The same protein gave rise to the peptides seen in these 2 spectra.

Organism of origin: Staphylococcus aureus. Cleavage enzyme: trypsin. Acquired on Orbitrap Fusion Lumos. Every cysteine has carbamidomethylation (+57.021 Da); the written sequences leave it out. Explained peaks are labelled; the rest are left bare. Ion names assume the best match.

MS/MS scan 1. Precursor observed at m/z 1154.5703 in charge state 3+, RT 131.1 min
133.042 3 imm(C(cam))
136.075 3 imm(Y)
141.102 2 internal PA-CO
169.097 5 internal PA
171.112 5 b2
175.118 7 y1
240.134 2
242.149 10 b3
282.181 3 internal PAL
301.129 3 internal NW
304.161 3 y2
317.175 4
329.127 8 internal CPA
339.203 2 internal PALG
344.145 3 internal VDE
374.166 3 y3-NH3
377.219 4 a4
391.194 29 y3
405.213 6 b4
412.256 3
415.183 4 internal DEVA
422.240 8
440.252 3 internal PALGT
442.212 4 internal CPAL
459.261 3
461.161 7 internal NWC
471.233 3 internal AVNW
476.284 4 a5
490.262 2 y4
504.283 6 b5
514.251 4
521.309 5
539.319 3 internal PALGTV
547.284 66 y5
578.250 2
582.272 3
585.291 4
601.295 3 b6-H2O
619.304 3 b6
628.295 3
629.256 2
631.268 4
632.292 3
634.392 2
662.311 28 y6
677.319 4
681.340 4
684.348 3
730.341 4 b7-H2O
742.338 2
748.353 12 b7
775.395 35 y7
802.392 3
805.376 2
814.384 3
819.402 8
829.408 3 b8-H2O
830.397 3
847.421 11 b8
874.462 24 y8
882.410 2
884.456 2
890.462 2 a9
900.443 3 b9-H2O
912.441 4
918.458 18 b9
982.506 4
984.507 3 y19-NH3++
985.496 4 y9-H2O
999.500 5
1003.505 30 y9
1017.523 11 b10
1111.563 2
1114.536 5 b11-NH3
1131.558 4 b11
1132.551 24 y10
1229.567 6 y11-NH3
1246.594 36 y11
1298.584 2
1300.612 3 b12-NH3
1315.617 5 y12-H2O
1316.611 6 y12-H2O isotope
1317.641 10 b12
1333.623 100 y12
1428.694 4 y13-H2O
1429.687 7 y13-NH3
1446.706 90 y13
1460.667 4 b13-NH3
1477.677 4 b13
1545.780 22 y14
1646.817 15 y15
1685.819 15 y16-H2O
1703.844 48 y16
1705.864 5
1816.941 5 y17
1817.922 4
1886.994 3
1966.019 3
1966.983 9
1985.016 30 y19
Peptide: GLAYVDEVAVNWCPALGTVLSNEEVIDGVSER
Conf.: 0.99
Next best: none found

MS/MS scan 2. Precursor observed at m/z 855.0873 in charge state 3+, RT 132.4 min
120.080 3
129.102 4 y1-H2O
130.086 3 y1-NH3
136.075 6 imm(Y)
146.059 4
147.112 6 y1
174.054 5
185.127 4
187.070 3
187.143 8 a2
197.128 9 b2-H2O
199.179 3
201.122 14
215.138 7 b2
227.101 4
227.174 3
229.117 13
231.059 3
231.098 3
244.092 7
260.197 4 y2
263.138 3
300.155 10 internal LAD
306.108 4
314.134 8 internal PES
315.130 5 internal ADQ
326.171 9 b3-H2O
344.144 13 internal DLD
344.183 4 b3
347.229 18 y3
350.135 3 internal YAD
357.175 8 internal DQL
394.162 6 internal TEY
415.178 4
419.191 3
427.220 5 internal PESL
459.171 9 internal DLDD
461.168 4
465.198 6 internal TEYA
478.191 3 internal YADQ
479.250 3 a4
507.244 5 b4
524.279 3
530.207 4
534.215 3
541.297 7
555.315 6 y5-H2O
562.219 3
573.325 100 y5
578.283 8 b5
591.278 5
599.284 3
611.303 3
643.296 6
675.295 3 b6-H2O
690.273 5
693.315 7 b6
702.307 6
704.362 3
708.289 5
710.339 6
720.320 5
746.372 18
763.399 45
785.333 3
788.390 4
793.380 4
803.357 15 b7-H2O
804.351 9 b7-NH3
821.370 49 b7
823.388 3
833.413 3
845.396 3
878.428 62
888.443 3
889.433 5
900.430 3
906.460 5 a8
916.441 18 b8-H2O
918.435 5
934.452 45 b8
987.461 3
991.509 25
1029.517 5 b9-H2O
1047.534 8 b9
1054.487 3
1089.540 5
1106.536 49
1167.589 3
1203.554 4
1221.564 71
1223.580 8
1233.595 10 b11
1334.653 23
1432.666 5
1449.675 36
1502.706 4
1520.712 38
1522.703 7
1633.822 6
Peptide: ITEYADQLLADLDDLDWPESLK
Conf.: 0.99
Next best: none found

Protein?
Leucine--tRNA ligase (leuS, P67512).

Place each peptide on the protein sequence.
GLAYVDEVAVNWCPALGTVLSNEEVIDGVSER (146-177), ITEYADQLLADLDDLDWPESLK (194-215).

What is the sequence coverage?
54 of 804 residues; coverage 7%.